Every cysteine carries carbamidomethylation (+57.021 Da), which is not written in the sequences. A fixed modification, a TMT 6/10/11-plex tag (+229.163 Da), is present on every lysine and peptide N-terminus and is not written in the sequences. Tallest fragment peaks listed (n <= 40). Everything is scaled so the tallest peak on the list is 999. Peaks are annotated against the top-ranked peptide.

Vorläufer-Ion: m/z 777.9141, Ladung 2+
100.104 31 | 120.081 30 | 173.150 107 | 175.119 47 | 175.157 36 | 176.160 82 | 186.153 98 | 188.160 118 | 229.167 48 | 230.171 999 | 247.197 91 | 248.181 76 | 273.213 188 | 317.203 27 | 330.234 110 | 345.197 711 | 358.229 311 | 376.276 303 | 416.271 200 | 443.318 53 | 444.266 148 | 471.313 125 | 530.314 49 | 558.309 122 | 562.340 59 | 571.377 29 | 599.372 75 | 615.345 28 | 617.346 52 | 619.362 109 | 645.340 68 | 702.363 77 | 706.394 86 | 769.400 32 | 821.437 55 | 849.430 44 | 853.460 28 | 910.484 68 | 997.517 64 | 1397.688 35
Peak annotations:
376.276	y1
562.340	y3
619.362	y4
706.394	y5
853.460	y6
910.484	y7
997.517	y8
345.197	b1
444.266	b2
558.309	b3
645.340	b4
702.363	b5
849.430	b6
317.203	a1
416.271	a2
530.314	a3
617.346	a4
821.437	a6
769.400	prec-NH3(2+)
120.081	imm(F)
230.171	cleaved tag
First choice: DVNSGFSGGEK 0.99
Modifications: only the fixed ones
Molecular formula: C61[13C]8H109N15[15N]2O23
Mass error: +2.9 ppm
Matched intensity: 66%
Residues whose order the peaks leave open: G9-E10

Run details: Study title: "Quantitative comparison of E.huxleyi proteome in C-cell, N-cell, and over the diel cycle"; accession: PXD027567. Source species: Emiliania huxleyi. Enzyme used for proteolysis: trypsin. Spectra were acquired by HCD fragmentation; the instrument was Q Exactive HF.